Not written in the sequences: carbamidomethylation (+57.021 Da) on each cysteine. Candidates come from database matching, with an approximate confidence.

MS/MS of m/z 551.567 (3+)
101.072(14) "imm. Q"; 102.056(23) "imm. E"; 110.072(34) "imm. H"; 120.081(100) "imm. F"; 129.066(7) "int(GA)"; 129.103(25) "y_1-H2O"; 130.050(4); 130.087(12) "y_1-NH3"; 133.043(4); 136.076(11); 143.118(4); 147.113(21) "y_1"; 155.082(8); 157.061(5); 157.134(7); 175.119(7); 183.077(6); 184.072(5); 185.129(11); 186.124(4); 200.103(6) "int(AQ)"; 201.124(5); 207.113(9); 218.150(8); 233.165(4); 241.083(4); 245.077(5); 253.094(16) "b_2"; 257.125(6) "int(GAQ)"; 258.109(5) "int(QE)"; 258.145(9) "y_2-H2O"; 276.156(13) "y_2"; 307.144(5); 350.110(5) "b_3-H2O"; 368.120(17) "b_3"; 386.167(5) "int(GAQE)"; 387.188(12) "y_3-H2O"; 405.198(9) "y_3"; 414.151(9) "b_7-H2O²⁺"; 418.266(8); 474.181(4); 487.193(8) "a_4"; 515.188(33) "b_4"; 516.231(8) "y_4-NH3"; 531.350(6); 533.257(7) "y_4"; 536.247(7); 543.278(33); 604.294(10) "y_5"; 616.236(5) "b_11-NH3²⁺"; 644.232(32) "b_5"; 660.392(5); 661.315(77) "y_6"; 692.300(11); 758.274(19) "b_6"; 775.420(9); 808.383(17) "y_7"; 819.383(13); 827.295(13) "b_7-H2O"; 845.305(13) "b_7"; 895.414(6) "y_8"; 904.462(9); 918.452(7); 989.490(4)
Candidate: HDDFENSFGAQEEK
Confidence: confident
Competing matches: none
Theoretical neutral mass: 1651.6750 Da | Share of listed intensity explained: 72% | Measured neutral mass: 1651.679 Da

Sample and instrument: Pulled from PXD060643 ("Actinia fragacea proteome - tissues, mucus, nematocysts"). Taxon: Actinia fragacea. Digest: trypsin. Data were collected with HCD fragmentation on Q Exactive HF.